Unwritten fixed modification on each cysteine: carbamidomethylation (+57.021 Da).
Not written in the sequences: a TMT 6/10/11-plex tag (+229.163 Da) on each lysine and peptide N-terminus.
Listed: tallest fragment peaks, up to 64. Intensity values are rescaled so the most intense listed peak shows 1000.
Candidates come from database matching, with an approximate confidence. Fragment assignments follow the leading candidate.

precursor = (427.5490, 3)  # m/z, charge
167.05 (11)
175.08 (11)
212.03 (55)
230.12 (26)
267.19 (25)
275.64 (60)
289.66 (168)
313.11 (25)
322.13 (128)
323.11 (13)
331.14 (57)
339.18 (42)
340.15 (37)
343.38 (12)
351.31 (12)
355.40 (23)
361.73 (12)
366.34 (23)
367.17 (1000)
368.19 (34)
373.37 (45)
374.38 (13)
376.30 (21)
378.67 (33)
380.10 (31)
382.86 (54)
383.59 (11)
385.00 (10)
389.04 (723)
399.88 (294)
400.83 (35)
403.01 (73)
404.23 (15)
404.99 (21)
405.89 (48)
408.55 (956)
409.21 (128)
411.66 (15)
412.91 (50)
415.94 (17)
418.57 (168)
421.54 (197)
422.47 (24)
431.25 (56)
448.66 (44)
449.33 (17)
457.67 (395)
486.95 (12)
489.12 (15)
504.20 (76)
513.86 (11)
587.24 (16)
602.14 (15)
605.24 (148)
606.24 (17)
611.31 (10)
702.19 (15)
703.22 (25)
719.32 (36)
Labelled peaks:
367.17,b1
457.67,y7^2
421.54,precursor-18^3
289.66,b3^2
605.24,y5-98
409.21,y6^2
322.13,y2
504.20,y4-98
431.25,b6-98^2
339.18,a1
719.32,y6-98
368.19,b1 13C
703.22,y5
606.24,y5-98 13C
Candidates:
  HPNTLS[Phospho]FR (confidence 0.75)
  HPNT[Phospho]LSFR (confidence 0.25)
Organism: Homo sapiens

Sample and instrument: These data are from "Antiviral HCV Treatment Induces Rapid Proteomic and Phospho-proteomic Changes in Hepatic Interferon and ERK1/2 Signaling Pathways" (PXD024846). Biological source: Homo sapiens. Spectra from Orbitrap Fusion. Expect fragment mass errors of up to 0.5 m/z.